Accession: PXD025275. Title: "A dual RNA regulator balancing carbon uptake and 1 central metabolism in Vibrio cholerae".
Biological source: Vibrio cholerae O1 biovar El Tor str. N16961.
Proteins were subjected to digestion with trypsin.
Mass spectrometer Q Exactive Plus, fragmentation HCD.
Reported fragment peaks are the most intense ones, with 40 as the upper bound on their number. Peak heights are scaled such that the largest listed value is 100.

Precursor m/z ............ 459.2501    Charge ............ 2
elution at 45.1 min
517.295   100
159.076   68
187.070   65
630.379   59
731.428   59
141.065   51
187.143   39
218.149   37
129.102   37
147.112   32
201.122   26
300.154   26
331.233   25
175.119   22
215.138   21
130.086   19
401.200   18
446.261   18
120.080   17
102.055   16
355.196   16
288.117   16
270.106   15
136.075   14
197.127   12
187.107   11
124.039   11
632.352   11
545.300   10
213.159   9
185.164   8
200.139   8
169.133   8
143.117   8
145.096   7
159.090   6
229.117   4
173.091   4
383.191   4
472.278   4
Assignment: GETLADIAK, probability 99%
Modifications: none; Formula: C39H68N10O15; Matched intensity: 77%; Backbone bonds with an ion: 7 of 8; Source protein: Uncharacterized protein (VC_A0058, Q9KNA7); Protein positions: 44-52; Observed mass: 916.486 Da
Explained peaks:
517.295   100 [y5+]
159.076   68 [a2+]
187.070   65 [b2+]
630.379   59 [y6+]
731.428   59 [y7+]
141.065   51 [none]
187.143   39 [int. TL-CO]
218.149   37 [y2+]
129.102   37 [y1-H2O+]
147.112   32 [y1+]
201.122   26 [y2-NH3+]
300.154   26 [int. LAD]
331.233   25 [y3+]
175.119   22 [none]
215.138   21 [int. TL]
130.086   19 [y1-NH3+]
401.200   18 [b4+]
446.261   18 [y4+]
120.080   17 [none]
102.055   16 [imm E]
355.196   16 [none]
288.117   16 [b3+]
270.106   15 [b3-H2O+]
136.075   14 [none]
197.127   12 [int. TL-H2O]
187.107   11 [none]
124.039   11 [none]
632.352   11 [none]
545.300   10 [none]
213.159   9 [none]
185.164   8 [none]
200.139   8 [y2-H2O+]
169.133   8 [none]
143.117   8 [none]
145.096   7 [none]
159.090   6 [none]
229.117   4 [int. DI]
173.091   4 [none]
383.191   4 [b4-H2O+]
472.278   4 [none]